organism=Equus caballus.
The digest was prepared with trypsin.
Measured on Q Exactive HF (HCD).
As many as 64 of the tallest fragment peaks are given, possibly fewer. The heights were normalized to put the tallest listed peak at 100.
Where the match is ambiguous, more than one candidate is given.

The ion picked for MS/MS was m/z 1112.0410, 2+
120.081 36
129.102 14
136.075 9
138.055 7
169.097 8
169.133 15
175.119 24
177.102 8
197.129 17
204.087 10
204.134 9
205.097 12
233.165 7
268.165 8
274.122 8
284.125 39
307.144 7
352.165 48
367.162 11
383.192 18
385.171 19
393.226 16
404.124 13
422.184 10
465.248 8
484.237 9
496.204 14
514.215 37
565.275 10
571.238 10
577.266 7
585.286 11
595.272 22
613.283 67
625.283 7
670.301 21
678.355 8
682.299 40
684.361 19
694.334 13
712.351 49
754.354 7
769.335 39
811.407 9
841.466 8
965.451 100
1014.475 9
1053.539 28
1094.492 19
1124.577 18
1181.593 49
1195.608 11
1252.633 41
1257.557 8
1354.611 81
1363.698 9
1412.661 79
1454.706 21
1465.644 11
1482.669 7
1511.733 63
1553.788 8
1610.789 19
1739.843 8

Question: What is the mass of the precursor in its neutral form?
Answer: Take the m/z, subtract 1.00728, multiply what remains by 2, and you get 2222.067 Da.

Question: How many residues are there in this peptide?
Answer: The peptide is 20 residues long.

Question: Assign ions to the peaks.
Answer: [(175.119, "y(1)"), (393.226, "y(3)"), (565.275, "y(4)"), (678.355, "y(5)"), (1181.593, "y(10)"), (1252.633, "y(11)"), (1412.661, "y(12)"), (1511.733, "y(13)"), (1610.789, "y(14)"), (1739.843, "y(15)"), (197.129, "b(2)"), (268.165, "b(3)"), (383.192, "b(4)"), (484.237, "b(5)"), (613.283, "b(6)"), (712.351, "b(7)"), (811.407, "b(8)"), (595.272, "b(6)-H2O"), (694.334, "b(7)-H2O"), (169.133, "a(2)"), (585.286, "a(6)"), (169.097, "int(PA)"), (284.125, "int(PAD)"), (385.171, "int(PADT)"), (514.215, "int(PADTE)"), (120.081, "imm(F)"), (136.075, "imm(Y)")]

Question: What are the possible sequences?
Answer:
1. VPADTEVVC[Carbamidomethyl]AAPTAYID[Carbamidomethyl]FAR	90%

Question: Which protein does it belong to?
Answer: Triosephosphate isomerase (TPI1, F6TZS9), residues 71 to 90.